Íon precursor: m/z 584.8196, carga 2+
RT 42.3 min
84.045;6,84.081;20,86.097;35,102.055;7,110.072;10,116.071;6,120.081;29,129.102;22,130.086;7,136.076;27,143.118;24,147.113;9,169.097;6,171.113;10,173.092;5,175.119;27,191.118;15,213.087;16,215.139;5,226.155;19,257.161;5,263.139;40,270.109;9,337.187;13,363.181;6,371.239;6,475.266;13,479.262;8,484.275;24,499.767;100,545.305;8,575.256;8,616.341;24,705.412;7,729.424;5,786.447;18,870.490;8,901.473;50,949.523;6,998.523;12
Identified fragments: 175.119 (y1), 545.305 (y4), 616.341 (y5), 729.424 (y6), 786.447 (y7), 901.473 (y8), 998.523 (y9), 499.767 (y9++), 171.113 (b2), 143.118 (a2), 213.087 (PD internal), 270.109 (PDG internal), 84.045 (imm(E-H2O)), 86.097 (imm(L/I)), 102.055 (imm(E))
ID: AVPDGLAEQLR (99%)
Modified residues: none
Intensity explained: 52%
Organism: Myxococcus xanthus
Precursor neutral mass: 1167.625 Da
Order not fixed by the main ion series: A1-V2, E8-L10

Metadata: The sample derives from Myxococcus xanthus DK 1622. Cleaved with trypsin. What were the spectra measured on? Q Exactive.